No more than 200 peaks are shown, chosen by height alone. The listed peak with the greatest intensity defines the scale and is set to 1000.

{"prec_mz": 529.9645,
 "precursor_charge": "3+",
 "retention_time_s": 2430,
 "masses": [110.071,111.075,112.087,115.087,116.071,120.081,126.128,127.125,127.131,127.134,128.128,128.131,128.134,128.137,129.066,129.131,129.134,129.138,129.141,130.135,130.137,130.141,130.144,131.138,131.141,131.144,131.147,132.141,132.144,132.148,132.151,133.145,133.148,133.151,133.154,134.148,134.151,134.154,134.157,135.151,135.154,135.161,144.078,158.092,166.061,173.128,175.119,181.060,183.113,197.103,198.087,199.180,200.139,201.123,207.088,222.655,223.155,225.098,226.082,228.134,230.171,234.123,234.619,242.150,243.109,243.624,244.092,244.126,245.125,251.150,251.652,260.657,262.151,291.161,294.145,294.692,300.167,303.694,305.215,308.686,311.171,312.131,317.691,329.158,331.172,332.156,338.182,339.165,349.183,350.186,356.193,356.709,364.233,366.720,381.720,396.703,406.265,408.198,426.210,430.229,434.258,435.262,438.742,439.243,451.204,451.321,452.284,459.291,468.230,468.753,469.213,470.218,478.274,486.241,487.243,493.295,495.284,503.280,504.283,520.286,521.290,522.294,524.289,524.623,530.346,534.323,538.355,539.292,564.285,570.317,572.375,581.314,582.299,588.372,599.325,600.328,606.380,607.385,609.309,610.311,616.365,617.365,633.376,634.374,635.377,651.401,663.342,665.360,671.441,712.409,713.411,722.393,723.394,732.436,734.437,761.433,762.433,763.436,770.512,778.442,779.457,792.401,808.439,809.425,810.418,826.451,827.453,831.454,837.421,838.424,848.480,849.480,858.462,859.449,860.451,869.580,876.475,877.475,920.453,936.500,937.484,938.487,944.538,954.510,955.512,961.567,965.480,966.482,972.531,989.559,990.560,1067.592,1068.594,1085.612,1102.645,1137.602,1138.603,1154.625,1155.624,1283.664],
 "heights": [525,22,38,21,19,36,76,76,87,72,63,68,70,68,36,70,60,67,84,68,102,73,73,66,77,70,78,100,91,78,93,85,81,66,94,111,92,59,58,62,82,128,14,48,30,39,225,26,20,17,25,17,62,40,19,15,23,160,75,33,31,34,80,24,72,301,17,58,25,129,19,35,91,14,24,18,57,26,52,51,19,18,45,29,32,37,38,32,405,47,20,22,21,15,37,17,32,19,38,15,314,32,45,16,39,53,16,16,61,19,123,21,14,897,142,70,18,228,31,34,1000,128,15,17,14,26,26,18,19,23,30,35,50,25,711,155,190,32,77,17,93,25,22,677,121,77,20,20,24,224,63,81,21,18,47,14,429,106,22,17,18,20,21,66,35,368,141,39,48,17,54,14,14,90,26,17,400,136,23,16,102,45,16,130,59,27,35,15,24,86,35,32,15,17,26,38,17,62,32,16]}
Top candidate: [TMTpro]-ESLQNLLHSSR (99%)
Theoretical neutral mass: 1586.8701 Da | Precursor mass error: +1.0 ppm | From protein: Protein FAM91A1 (FAM91A1, Q658Y4) | Residues: 753-763 | Organism: Homo sapiens | Precursor neutral mass: 1586.872 Da | Residues whose order the peaks leave open: none
Interpreted peaks: 110.071 [immonium H], 111.075 [immonium H isotope], 112.087 [immonium R-NH3], 126.128 [reporter ion], 127.125 [reporter ion], 127.131 [reporter ion], 127.134 [reporter ion], 128.128 [reporter ion], 128.131 [reporter ion], 128.134 [reporter ion], 128.137 [reporter ion], 129.131 [reporter ion], 129.134 [reporter ion], 129.138 [reporter ion], 129.141 [reporter ion], 130.135 [reporter ion], 130.137 [reporter ion], 130.141 [reporter ion], 130.144 [reporter ion], 131.138 [reporter ion], 131.141 [reporter ion], 131.144 [reporter ion], 131.147 [reporter ion], 132.141 [reporter ion], 132.144 [reporter ion], 132.148 [reporter ion], 132.151 [reporter ion], 133.145 [reporter ion], 133.148 [reporter ion], 133.151 [reporter ion], 133.154 [reporter ion], 134.148 [reporter ion], 134.151 [reporter ion], 134.154 [reporter ion], 134.157 [reporter ion], 135.151 [reporter ion], 135.154 [reporter ion], 135.161 [reporter ion], 158.092 [y1-NH3], 173.128 [internal-SL-CO], 175.119 [y1], 183.113 [internal-SL-H2O], 197.103 [internal-HS-CO], 200.139 [internal-NL-CO], 201.123 [internal-SL], 207.088 [internal-HS-H2O], 223.155 [internal-LH-CO], 225.098 [internal-HS], 228.134 [internal-NL], 234.619 [y4-H2O 2+], 242.150 [internal-LQ], 243.109 [internal-QN], 243.624 [y4 2+], 244.126 [y4 2+ isotope], 245.125 [y2-NH3], 251.150 [internal-LH], 262.151 [y2], 291.161 [y5-H2O 2+], 300.167 [y5 2+], 305.215 [cleaved tag], 312.131 [internal-HSS], 331.172 [y3-H2O], 332.156 [y3-NH3], 338.182 [internal-LHS], 349.183 [y3], 350.186 [y3 isotope], 356.193 [internal-LQN], 356.709 [y6 2+], 364.233 [internal-LLH], 406.265 [a1], 434.258 [b1], 435.262 [b1 isotope], 468.230 [y4-H2O], 468.753 [y8-H2O 2+], 469.213 [y4-NH3], 470.218 [y4-NH3 isotope], 478.274 [internal-NLLH], 486.241 [y4], 487.243 [y4 isotope], 493.295 [a2], 503.280 [b2-H2O], 504.283 [b2-H2O isotope], 521.290 [b2], 522.294 [b2 isotope], 524.289 [parent-NH3 3+], 524.623 [parent-NH3 3+ isotope], 581.314 [y5-H2O], 582.299 [y5-NH3], 599.325 [y5], 600.328 [y5 isotope], 606.380 [a3], 607.385 [a3 isotope], 616.365 [b3-H2O], 617.365 [b3-H2O isotope], 634.374 [b3], 635.377 [b3 isotope], 712.409 [y6], 713.411 [y6 isotope], 734.437 [a4], 762.433 [b4], 763.436 [b4 isotope], 808.439 [y7-H2O], 809.425 [y7-NH3], 826.451 [y7], 827.453 [y7 isotope], 848.480 [a5], 849.480 [a5 isotope], 858.462 [b5-H2O], 859.449 [b5-NH3], 860.451 [b5-NH3 isotope], 876.475 [b5], 877.475 [b5 isotope], 936.500 [y8-H2O], 937.484 [y8-NH3], 938.487 [y8-NH3 isotope], 954.510 [y8], 955.512 [y8 isotope], 961.567 [a6], 972.531 [b6-NH3], 989.559 [b6], 990.560 [b6 isotope], 1067.592 [y9], 1068.594 [y9 isotope], 1085.612 [b7-NH3], 1102.645 [b7], 1137.602 [y10-NH3], 1138.603 [y10-NH3 isotope], 1154.625 [y10], 1155.624 [y10 isotope]

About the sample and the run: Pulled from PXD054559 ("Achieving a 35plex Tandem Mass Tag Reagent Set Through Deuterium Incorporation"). Organism of origin: Homo sapiens. Sample details: material: cells. Proteolysis: trypsin. Tandem mass spectra were obtained by HCD.